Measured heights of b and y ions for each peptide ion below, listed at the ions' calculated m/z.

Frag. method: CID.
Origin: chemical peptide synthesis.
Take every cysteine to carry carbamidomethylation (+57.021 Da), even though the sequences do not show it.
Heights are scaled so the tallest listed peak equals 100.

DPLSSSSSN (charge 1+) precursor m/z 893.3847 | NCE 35
{307.12, 2} "y3";{326.17, 10} "b3";{394.16, 3} "y4";{413.20, 22} "b4";{481.19, 21} "y5";{500.24, 19} "b5";
{568.22, 47} "y6";{587.27, 36} "b6";{674.30, 75} "b7";{681.30, 22} "y7";{761.33, 100} "b8";{778.36, 13} "y8"

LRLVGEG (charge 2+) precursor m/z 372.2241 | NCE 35
{205.08, 2} "y2";{262.10, 18} "y3";{270.19, 8} "b2";{334.71, 100} "b6++";{361.17, 3} "y4";{383.28, 4} "b3";
{474.26, 6} "y5";{482.34, 53} "b4";{539.37, 11} "b5";{630.36, 2} "y6";{668.41, 16} "b6"

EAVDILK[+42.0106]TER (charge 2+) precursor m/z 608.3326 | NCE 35
{175.12, 2} "y1";{201.09, 5} "b2";{300.16, 5} "b3";{304.16, 13} "y2";{401.25, 1} "y6++";{405.21, 55} "y3";
{406.23, 5} "b7++";{415.18, 5} "b4";{458.76, 6} "y7++";{508.29, 18} "y8++";{528.27, 17} "b5";{543.81, 2} "y9++";
{575.31, 68} "y4";{641.35, 12} "b6";{688.40, 100} "y5";{801.48, 18} "y6";{811.46, 15} "b7";{912.50, 6} "b8";
{916.51, 40} "y7";{1015.58, 9} "y8";{1041.55, 4} "b9"